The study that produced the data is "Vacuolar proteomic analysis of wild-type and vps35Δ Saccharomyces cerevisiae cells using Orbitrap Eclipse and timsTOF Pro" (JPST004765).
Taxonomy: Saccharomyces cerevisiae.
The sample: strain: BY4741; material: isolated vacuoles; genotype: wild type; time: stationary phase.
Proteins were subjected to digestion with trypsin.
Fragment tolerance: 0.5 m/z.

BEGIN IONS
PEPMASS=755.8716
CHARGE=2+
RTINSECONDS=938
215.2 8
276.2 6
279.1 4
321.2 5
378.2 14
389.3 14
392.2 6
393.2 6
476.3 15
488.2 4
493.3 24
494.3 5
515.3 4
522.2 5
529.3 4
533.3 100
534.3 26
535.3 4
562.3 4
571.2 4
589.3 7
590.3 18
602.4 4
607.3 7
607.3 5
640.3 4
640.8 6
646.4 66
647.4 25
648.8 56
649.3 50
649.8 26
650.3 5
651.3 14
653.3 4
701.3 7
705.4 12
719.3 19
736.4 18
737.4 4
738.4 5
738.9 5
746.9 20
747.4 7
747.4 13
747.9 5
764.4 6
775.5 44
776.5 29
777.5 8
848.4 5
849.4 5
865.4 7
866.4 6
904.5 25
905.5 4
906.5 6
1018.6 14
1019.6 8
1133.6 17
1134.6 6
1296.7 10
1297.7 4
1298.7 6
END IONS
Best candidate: TLYDNEEIGSLTR
Certainty: almost certain
Modifications: none; Monoisotopic mass: 1509.7311 Da; Precursor mass error: -1.6 ppm; Share of listed intensity explained: 69%; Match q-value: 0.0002; Source protein: Vacuolar aminopeptidase 1 (APE1, P14904); Organism: Saccharomyces cerevisiae; Termini: one end was not made by the enzyme
Ions assigned:
215.2 → b2
276.2 → y2
378.2 → b3
389.3 → y3
476.3 → y4
493.3 → b4
494.3 → b4 13C
515.3 → y5-H2O
533.3 → y5
534.3 → y5 13C
589.3 → b5-H2O
590.3 → b5-NH3
607.3 → b5
646.4 → y6
647.4 → y6 13C
648.8 → y11(2+)
705.4 → y12(2+)
719.3 → b6-NH3
736.4 → b6
737.4 → b6 13C
746.9 → precursor-H2O(2+)
775.5 → y7
848.4 → b7-NH3
865.4 → b7
904.5 → y8
905.5 → y8 13C
1018.6 → y9
1019.6 → y9 13C
1133.6 → y10
1134.6 → y10 13C
1296.7 → y11
1297.7 → y11 13C